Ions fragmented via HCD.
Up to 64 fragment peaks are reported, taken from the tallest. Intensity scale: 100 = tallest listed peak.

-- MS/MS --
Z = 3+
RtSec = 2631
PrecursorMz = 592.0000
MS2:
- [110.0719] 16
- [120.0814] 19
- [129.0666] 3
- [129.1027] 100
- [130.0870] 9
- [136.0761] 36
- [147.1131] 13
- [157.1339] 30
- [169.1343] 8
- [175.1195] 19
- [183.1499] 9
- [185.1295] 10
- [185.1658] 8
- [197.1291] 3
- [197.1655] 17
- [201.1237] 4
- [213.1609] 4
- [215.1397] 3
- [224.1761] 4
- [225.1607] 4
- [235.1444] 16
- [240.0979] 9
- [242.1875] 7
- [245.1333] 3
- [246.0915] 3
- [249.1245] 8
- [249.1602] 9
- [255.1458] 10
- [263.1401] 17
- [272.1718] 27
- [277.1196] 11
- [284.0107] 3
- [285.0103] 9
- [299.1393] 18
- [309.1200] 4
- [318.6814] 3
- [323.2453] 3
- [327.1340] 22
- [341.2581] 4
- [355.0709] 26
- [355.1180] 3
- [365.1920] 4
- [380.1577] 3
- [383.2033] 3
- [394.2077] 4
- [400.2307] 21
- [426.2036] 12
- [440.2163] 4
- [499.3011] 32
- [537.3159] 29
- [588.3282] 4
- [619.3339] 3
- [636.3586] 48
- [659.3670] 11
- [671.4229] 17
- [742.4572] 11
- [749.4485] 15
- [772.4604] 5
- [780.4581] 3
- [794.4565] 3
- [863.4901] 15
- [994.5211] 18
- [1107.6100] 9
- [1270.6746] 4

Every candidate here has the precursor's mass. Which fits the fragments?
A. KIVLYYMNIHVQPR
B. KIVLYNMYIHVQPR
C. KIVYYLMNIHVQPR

Pick C, KIVYYLMNIHVQPR. Compare the matched b and y ions: 12 for A, 9 for B and 14 for C.

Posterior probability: 0.99
Fragment matches: 175.12 y1, 272.17 y2, 400.23 y3, 499.30 y4, 636.36 y5, 318.68 y5^2, 749.45 y6, 863.49 y7, 994.52 y8, 1107.61 y9, 1270.67 y10, 242.19 b2, 341.26 b3, 780.46 b6, 255.15 y2-NH3, 383.20 y3-NH3, 619.33 y5-NH3, 224.18 b2-H2O, 225.16 b2-NH3, 323.25 b3-H2O, 365.19 internal NIH, 426.20 internal VYY, 440.22 internal YYL, 110.07 immonium H, 136.08 immonium Y